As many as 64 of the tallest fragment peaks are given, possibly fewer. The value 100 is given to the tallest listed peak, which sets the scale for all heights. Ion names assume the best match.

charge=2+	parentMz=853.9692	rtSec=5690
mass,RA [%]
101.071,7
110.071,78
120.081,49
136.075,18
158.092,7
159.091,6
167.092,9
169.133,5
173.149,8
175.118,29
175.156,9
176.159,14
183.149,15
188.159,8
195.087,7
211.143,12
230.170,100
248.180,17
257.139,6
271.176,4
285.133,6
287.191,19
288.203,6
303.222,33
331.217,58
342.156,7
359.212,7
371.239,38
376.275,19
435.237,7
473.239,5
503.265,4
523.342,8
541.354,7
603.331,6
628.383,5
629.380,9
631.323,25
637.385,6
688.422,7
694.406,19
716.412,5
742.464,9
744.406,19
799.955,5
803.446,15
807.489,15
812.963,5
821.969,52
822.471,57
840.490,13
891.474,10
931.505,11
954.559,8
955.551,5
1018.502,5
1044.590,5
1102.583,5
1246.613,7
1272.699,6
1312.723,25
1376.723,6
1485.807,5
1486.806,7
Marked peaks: [(175.118, "y1 +R"), (288.203, "y2 +L"), (435.237, "y3 +M(+15.99)"), (1376.723, "y11"), (331.217, "b1 +(+229.16)-T"), (541.354, "b3 +PL"), (688.422, "b4 +F"), (803.446, "b5 +D"), (931.505, "b6 +Q"), (1044.590, "b7 +I"), (1272.699, "b9 +ID"), (158.092, "y1-NH3"), (271.176, "y2-NH3"), (371.239, "y3-CH4SO"), (840.490, "y7-CH4SO"), (1102.583, "y9-CH4SO"), (1312.723, "y11-CH4SO"), (523.342, "b3-H2O"), (303.222, "a1"), (821.969, "parent-CH4SO++"), (473.239, "internal PLFD"), (101.071, "imm Q"), (120.081, "imm F"), (230.170, "whole tag"), (822.471, "parent-CH4SO++ 13C")]
Suggested sequence: (+229.16)-TPLFDQIIDM(+15.99)LR
Chance of being right: 99%
Mods: a TMT 6/10/11-plex tag on the N-terminus and oxidation on M10; Formula: C74[13C]4H128N17[15N]O22S; Calculated mass: 1705.9276 Da; Explained intensity: 56%; Cleavages seen: 9 of 11; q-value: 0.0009; From protein: Delta-1-pyrroline-5-carboxylate synthase (Aldh18a1, Q9Z110); Organism: Mus musculus; Residues whose order the peaks leave open: P2-L3, I8-D9

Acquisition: The sample was prepared from Mus musculus. Recorded for this sample: material: CD4+ T cell blasts; extract: streptavidin affinity purification; mixed: p110δ-AviTag vs control pull-down, unstimulated vs TCR-stimulated. Digestion: trypsin. Fragmentation: HCD; instrument: Q Exactive Plus.